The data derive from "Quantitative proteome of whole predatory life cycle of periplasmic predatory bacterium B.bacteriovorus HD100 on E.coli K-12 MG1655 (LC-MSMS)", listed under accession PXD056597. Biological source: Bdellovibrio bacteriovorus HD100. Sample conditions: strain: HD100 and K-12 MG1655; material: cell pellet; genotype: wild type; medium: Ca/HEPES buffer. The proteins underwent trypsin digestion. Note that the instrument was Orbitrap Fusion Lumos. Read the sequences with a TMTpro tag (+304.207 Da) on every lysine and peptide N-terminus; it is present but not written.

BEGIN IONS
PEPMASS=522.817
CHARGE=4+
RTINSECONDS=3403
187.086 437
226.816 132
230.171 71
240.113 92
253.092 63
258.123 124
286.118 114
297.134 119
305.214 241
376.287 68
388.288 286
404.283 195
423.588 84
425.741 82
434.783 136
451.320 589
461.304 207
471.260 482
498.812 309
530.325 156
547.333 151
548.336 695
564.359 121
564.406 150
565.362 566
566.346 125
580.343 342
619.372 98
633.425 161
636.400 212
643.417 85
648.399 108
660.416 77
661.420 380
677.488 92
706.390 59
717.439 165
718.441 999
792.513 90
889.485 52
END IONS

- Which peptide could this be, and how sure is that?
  {"MKQYHDLIK": "confident"}

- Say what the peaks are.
  305.214	tag ion
434.783	b2(2+)
451.320	y1
471.260	b6(3+)
498.812	b3(2+)
564.406	y2
580.343	b4(2+)
677.488	y3
706.390	b6(2+)
792.513	y4

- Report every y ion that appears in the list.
  y1, y2, y3 and y4.

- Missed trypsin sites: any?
  1, C-terminal to K2.